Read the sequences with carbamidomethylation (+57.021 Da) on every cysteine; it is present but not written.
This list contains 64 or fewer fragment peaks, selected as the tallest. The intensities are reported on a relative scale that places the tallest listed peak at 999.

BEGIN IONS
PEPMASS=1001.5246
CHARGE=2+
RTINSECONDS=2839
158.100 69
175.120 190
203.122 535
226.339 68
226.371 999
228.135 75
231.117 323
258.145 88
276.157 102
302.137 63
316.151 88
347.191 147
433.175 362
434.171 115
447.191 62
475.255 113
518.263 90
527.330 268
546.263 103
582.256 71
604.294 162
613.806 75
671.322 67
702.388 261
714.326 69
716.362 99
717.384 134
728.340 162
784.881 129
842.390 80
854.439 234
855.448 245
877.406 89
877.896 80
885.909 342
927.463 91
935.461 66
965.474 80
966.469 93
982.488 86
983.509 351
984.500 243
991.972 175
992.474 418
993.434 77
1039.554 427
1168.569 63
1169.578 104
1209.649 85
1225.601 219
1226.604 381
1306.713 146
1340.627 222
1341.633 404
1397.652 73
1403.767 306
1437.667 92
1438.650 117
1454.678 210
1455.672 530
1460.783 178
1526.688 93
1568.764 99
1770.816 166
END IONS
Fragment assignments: 1039.55 is y10, 1403.77 is y14, 527.33 is y5, 702.39 is y14^2, 855.45 is y8-NH3 13C, 854.44 is y8-NH3, 175.12 is y1, 1460.78 is y15, 1306.71 is y13, 1209.65 is y12, 582.26 is b7-NH3
Putative peptide: QTSGPAGPPGLPATQDPAALR - 0.90
PTMs: none; Chemical formula: C86H140N26O29; Calculated monoisotopic mass: 2001.0280 Da; Precursor mass error: +3.3 ppm; Share of listed intensity explained: 21%; Bonds covered: 7 of 20; Taxon: Homo sapiens; Observed mass: 2001.035 Da

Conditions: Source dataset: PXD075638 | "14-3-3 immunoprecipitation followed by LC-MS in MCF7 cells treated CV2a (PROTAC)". Material from Homo sapiens was analysed. The sample: strain: MCF7; material: cells; extract: pan-14-3-3 immunoprecipitation. Enzyme: trypsin. The instrument was Orbitrap Exploris 480, and the fragmentation method was HCD.